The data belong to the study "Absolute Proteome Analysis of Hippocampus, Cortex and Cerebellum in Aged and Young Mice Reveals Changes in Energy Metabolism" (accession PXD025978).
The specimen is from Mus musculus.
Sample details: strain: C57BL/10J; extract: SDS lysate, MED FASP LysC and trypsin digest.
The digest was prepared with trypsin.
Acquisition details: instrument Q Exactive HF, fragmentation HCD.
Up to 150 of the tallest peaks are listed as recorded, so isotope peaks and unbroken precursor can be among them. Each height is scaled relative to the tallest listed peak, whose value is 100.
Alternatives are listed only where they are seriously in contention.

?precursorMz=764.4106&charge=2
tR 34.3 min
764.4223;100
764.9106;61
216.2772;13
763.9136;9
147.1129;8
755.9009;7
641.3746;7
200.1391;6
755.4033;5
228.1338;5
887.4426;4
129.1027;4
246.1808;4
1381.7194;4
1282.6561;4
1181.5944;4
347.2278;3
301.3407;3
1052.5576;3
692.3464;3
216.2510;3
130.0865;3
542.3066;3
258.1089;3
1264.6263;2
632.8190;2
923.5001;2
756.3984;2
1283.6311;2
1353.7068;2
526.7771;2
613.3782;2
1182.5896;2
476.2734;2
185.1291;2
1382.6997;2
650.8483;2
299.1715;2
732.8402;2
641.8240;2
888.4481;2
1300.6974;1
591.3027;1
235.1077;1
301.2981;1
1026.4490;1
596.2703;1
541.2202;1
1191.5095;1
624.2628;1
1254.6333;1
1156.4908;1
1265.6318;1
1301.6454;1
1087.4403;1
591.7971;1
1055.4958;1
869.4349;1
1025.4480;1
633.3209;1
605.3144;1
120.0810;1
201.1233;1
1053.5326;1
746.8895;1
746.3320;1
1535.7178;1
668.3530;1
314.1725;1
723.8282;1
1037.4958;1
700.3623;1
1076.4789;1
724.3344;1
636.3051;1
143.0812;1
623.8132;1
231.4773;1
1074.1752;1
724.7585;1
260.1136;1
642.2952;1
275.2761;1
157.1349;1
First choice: NLASRVPGQEETVK
Certainty: 0.99
Mass error: +0.9 ppm
Matched intensity: 33%
Backbone bonds with an ion: 9 of 13
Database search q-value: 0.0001
Neutral mass: 1526.807 Da
Stretches of unproven order: N1-L2, S4-R5, P7-Q9
Assignments:
y1-H2O 129.10
y1-NH3 130.09
y1 147.11
int(LA-CO) 157.13
int(LA) 185.13
a2 200.14
int(TV) 201.12
b2 228.13
y2 246.18
int(QE) 258.11
b3 299.17
y3 347.23
y4 476.27
b10^2+ 526.78
b5 542.31
b11^2+ 591.30
y5 605.31
a6 613.38
b12-H2O^2+ 632.82
b12-H2O^2+ isotope 633.32
b6 641.37
b12^2+ 641.82
y12^2+ 650.85
precursor-H2O^2+ 755.40
precursor-NH3^2+ 755.90
precursor-NH3^2+ isotope 756.40
y8-H2O 869.43
y8 887.44
y8 isotope 888.45
b9 923.50
b10 1052.56
b11 1181.59
b11 isotope 1182.59
b12-H2O 1264.63
b12-H2O isotope 1265.63
b12 1282.66
y12 1300.70
a13 1353.71
b13 1381.72